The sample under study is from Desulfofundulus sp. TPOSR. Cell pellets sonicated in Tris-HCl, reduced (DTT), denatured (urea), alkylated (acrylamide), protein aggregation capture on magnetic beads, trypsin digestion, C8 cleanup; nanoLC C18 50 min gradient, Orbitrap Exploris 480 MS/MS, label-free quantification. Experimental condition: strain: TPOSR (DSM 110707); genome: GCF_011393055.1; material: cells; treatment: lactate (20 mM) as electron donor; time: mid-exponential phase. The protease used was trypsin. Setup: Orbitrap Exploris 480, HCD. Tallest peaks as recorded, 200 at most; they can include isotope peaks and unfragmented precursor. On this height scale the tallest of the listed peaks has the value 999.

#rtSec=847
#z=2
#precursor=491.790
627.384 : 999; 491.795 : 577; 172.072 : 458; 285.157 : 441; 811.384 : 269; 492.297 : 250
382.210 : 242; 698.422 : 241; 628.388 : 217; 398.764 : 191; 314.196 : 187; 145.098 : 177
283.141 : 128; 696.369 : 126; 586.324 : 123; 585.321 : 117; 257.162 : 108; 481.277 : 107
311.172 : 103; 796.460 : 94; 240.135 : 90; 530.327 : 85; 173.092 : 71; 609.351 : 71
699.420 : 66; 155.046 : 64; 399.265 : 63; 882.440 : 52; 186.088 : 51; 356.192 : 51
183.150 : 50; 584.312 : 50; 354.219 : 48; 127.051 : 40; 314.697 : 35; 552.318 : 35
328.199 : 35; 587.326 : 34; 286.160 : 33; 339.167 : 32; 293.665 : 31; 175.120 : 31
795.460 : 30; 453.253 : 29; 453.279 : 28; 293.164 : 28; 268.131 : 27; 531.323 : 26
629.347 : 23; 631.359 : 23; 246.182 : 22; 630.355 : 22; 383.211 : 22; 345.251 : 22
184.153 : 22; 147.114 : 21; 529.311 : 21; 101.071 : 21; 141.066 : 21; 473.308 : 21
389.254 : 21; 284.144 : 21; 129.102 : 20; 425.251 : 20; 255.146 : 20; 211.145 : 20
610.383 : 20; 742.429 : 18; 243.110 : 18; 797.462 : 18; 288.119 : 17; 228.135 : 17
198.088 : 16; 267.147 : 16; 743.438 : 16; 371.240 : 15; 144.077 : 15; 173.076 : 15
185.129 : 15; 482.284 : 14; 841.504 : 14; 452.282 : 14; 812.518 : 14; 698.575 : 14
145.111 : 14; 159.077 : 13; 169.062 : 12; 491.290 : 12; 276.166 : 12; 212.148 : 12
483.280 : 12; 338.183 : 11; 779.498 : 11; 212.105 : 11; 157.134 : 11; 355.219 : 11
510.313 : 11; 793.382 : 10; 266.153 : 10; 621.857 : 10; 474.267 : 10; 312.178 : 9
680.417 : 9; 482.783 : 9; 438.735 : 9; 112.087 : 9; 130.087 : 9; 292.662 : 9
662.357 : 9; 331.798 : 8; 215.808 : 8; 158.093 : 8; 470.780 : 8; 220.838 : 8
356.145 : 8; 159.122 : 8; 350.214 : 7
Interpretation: GNLAPGGAVVK (confidence 0.99)
Mods: none
Formula: C43H75N13O13
Calculated mass: 981.5607 Da
Share of listed intensity explained: 53%
Protein match: Dihydroxy-acid dehydratase (ilvD, A0A1M6E5L9)
Protein positions: 378-388
Peak identities: 129.102 y1-H2O, 130.087 y1-NH3, 144.077 a2, 147.114 y1, 155.046 b2-NH3, 157.134 internal-LA-CO, 172.072 b2, 173.076 b2 isotope, 185.129 internal-LA, 186.088 internal-GGA, 212.105 internal-PGG, 228.135 internal-NL, 246.182 y2, 257.162 a3, 267.147 b3-H2O, 268.131 b3-NH3, 283.141 internal-APGG, 284.144 internal-APGG isotope, 285.157 b3, 286.160 b3 isotope, 314.196 y7++, 314.697 y7++ isotope, 328.199 a4, 338.183 b4-H2O, 339.167 b4-NH3, 345.251 y3, 356.192 b4, 382.210 internal-PGGAV, 383.211 internal-PGGAV isotope, 425.251 a5, 453.253 b5, 473.308 y5, 481.277 internal-PGGAVV, 482.284 internal-PGGAVV isotope, 483.280 precursor-NH3++, 530.327 y6, 627.384 y7, 628.388 y7 isotope, 698.422 y8, 699.420 y8 isotope
Looks chimeric with: TADSGYLTR, charge 2, m/z 492.25; its peaks: 173.092 b2, 175.120 y1, 276.166 y2, 288.119 b3, 389.254 y3, 552.318 y4, 696.369 y6, 882.440 y8